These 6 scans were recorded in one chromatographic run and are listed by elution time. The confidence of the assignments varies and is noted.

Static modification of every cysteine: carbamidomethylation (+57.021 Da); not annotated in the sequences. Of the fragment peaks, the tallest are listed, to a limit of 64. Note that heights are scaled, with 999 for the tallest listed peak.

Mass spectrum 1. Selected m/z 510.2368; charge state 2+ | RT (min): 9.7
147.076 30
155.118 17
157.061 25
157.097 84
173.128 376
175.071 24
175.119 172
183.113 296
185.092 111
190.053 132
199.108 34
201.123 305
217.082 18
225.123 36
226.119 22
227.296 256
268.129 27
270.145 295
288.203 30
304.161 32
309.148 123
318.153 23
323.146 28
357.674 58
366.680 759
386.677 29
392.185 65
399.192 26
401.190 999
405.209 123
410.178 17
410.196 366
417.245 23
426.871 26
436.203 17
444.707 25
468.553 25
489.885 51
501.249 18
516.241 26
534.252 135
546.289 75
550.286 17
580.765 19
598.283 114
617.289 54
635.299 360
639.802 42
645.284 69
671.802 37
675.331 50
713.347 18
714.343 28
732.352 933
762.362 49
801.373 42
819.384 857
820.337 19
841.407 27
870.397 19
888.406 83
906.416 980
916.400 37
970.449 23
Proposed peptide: EAGSEEEIR, 70%
Assigned peaks: 175.119 = y1, 288.203 = y2, 401.190 = y7-H2O 2+, 410.196 = y7 2+, 417.245 = y3, 546.289 = y4, 675.331 = y5, 762.362 = y6, 801.373 = y7-H2O, 819.384 = y7
Probable co-eluting peptide: ISSPTETER, 2+, precursor 510.25. Ions: 201.123 = b2, 304.161 = y2, 405.209 = y3, 534.252 = y4, 635.299 = y5, 732.352 = y6, 906.416 = y8

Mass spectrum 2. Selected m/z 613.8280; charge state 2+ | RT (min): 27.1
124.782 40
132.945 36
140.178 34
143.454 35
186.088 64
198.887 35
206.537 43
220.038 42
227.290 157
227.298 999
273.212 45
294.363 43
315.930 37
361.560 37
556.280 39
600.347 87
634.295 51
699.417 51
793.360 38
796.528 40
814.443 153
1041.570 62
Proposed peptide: GQNLDVVQTPR, 90%
Assigned peaks: 186.088 = b2, 600.347 = y5, 699.417 = y6, 814.443 = y7, 1041.570 = y9

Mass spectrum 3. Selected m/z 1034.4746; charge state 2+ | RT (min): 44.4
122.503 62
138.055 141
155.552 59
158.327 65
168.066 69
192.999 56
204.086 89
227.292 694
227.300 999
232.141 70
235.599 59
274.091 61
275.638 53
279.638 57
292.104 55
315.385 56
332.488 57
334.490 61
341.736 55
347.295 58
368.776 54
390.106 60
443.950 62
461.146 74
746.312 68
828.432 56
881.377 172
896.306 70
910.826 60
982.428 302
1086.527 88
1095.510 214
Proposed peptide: ACNDATLVQITSNM(+15.99)DSVGR, 90%
Assigned peaks: 232.141 = y2, 390.106 = int CND, 461.146 = b4, 746.312 = b7, 881.377 = y8, 982.428 = y9, 1086.527 = b10, 1095.510 = y10

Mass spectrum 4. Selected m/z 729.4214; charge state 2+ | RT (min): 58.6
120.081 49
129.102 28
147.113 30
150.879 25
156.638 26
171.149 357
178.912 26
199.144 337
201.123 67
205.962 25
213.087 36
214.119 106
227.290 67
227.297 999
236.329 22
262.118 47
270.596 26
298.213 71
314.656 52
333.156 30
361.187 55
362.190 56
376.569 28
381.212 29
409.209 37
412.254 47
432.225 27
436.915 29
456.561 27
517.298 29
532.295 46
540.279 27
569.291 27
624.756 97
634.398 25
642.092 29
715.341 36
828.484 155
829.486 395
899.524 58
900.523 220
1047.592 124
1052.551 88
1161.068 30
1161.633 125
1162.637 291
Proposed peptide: VVVNFAPTIQEIK, 99%
Assigned peaks: 120.081 = imm. F, 129.102 = y1-H2O, 147.113 = y1, 171.149 = a2, 199.144 = b2, 298.213 = b3, 333.156 = int NFA, 361.187 = int VNF, 412.254 = b4, 432.225 = int VNFA, 517.298 = y4, 569.291 = int PTIQE, 828.484 = y7, 899.524 = y8

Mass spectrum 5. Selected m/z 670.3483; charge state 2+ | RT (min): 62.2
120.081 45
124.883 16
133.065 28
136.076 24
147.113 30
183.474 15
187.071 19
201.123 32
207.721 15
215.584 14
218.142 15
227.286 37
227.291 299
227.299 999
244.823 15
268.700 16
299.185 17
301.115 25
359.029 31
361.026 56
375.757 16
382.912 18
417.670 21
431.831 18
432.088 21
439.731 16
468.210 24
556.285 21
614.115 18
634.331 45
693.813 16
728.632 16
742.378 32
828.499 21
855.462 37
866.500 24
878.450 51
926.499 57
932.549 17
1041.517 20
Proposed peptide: GENLAIGFDIYK, 90%
Assigned peaks: 120.081 = imm. F, 136.076 = imm. Y, 147.113 = y1, 187.071 = b2, 301.115 = b3, 468.210 = b5-NH3, 742.378 = y6, 855.462 = y7, 926.499 = y8

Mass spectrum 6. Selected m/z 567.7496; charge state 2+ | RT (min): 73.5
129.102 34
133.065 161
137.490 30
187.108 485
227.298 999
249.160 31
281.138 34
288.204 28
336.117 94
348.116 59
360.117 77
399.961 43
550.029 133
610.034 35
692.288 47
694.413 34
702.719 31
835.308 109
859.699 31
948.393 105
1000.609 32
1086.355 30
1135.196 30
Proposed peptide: SVNDEGSSDPK, 35%
Assigned peaks: 129.102 = y1-H2O, 187.108 = b2, 948.393 = y9

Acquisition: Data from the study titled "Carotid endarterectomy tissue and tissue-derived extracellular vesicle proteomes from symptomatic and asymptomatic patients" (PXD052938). Organism: Homo sapiens. Digestion was done with trypsin. Recorded with HCD fragmentation (instrument: Orbitrap Exploris 480).